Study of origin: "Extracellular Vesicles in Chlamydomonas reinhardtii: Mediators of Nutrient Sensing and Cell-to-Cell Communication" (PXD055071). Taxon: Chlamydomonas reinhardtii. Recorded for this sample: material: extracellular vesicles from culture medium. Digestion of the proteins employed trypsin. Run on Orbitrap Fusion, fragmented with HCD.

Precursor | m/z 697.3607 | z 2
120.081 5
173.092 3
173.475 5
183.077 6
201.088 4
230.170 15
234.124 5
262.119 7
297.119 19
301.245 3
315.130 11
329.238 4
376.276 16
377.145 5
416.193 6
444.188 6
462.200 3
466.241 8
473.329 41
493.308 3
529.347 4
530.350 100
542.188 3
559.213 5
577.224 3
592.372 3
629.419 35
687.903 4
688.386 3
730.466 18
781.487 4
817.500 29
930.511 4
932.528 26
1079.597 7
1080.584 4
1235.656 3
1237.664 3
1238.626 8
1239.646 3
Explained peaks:
120.081 imm(F)
173.092 a2
183.077 b2-18
201.088 b2
230.170 cleaved tag
234.124 internal NF-28
262.119 internal NF
297.119 b3-18
315.130 b3
376.276 y1
377.145 internal NFD
444.188 b4-18
462.200 b4
473.329 y2
530.350 y3
559.213 b5-18
577.224 b5
629.419 y4
730.466 y5
817.500 y6
932.528 y7
1079.597 y8
Proposed sequence: EANFDSTVGPK(tmt)
Reliability: secure
Modifications: a TMT 6/10/11-plex tag on K11
Calculated monoisotopic mass: 1392.7088 Da
Matched intensity: 83%
Bonds covered: 9 of 10
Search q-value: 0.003
Protein: Photosystem I reaction center subunit V, chloroplastic (PSAG, P14224)
Location: 60-70
Species: Chlamydomonas reinhardtii
Neutral mass: 1392.707 Da
Residues the ladder does not order: E1-A2